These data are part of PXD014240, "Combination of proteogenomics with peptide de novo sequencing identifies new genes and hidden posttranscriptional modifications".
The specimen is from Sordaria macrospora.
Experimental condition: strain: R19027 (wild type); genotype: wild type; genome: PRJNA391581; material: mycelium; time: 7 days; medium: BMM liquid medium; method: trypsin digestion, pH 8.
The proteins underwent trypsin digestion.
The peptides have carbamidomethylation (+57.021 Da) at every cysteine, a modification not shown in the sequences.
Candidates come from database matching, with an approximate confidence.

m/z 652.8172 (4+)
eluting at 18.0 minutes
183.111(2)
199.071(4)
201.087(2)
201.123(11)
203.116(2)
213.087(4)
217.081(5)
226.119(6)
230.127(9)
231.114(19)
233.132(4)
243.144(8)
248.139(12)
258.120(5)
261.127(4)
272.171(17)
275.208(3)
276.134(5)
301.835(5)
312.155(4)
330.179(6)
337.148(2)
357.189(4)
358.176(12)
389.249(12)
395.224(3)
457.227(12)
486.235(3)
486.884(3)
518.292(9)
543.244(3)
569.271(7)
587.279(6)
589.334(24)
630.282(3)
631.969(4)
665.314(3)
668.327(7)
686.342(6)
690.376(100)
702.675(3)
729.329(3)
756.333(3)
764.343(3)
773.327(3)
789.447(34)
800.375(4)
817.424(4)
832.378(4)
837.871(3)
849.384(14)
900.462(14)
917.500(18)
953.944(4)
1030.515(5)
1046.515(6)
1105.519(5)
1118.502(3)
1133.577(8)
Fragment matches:
y2 +KK: 275.208
y3 +N: 389.249
y4 +E: 518.292
y5 +A: 589.334
y6 +T: 690.376
y7 +V: 789.447
y7 2+: 395.224
y8 +Q: 917.500
y10 +SE: 1133.577
b2 +QF: 276.134
b2-H2O: 258.120
b3-H2O: 357.189
b3-NH3: 358.176
b4-H2O: 486.235
b5-H2O: 587.279
b6-H2O: 686.342
b12-NH3 2+: 665.314
b13-H2O 2+: 729.329
b15-NH3 2+: 837.871
a2: 248.139
internal TV-H2O: 183.111
internal ES-H2O: 199.071
internal AE: 201.087
internal TV: 201.123
internal ES: 217.081
internal NK: 243.144
Candidates, best first:
1. QFVETVNKNDGNESEQVTAENKK | highly likely, 90%
PTMs: none
Molecular formula: C108H174N32O43
Theoretical neutral mass: 2607.2413 Da
Bonds covered: 9 of 22
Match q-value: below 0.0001
Species: Sordaria macrospora
Precursor neutral mass: 2607.240 Da